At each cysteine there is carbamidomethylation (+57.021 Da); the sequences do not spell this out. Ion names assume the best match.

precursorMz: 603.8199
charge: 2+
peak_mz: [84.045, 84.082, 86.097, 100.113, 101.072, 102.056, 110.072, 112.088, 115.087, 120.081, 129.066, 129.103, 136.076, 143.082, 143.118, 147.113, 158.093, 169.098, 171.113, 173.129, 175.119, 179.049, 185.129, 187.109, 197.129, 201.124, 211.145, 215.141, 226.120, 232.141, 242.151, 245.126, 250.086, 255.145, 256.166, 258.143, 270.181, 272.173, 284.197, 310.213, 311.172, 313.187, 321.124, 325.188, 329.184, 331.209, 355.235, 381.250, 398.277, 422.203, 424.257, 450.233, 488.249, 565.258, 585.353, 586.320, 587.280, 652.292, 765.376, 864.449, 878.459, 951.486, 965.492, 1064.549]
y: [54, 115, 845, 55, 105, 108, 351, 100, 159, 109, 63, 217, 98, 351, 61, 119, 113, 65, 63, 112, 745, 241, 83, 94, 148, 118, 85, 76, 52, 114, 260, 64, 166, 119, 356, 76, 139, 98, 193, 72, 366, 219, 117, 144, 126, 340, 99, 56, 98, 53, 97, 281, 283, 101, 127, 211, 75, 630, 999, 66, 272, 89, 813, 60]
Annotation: y1+ = 175.119 | y4+ = 450.233 | y5+ = 565.258 | y6+ = 652.292 | y7+ = 765.376 | y8+ = 878.459 | y9+ = 965.492 | b2+ = 143.082 | b3+ = 242.151 | b4+ = 329.184 | y1-NH3+ = 158.093 | y2-NH3+ = 245.126 | b4-H2O+ = 311.172 | b5-H2O+ = 424.257 | a2+ = 115.087 | int AV-CO = 143.118 | int VS-H2O = 169.098 | int AV = 171.113 | int SI-CO = 173.129 | int VS = 187.109 | int SI = 201.124 | immonium L/I = 86.097 | immonium R-NH3 = 112.088
What it could be:
* AAVSIISDSTSR: 99%
Elemental formula: C49H87N15O20; Explained intensity: 56%; Backbone bonds with an ion: 8 of 11; Protein match: R3H domain protein (SRIMR7_19695, A0ABY3Z238); Protein's organism: Streptomyces rimosus; Precursor neutral mass: 1205.625 Da

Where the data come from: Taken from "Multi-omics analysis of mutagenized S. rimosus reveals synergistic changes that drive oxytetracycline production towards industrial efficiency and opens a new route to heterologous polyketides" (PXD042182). Derived from Streptomyces rimosus subsp. rimosus. Recorded for this sample: material: cells. Enzyme used for proteolysis: trypsin. The instrument in this experiment was Q Exactive HF. Fragments with a clear isotope pattern were recalculated as singly charged ions.